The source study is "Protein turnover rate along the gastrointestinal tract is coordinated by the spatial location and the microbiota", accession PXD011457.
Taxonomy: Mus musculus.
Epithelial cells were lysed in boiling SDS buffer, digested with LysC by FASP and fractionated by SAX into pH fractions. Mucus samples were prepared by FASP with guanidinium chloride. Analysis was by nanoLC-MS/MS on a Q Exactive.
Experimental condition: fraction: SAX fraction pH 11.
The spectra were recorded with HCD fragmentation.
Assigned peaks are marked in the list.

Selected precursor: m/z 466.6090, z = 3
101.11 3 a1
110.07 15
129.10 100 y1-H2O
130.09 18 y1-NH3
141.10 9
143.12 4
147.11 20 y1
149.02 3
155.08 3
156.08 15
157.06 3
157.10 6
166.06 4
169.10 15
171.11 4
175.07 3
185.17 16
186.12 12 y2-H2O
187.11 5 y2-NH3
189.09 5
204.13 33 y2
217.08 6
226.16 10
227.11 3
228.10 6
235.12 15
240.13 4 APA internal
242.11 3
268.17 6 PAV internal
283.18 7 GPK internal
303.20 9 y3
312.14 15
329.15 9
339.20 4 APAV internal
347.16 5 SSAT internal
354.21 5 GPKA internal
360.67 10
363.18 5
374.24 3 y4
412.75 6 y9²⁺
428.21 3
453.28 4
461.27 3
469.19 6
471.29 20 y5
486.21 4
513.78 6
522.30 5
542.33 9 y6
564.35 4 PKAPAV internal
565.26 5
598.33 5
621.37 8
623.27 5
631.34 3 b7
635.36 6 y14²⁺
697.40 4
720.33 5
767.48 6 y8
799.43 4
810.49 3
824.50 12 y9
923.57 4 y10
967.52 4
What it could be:
#1 KSSATVGPKAPAVGK (confidence 99%)
Monoisotopic mass: 1396.8038 Da
Precursor mass error: +1.0 ppm
Intensity explained: 54%
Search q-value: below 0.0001
Organism: Mus musculus
Measured neutral mass: 1396.805 Da
Order not shown by the fragments: S2-T5, P8-K9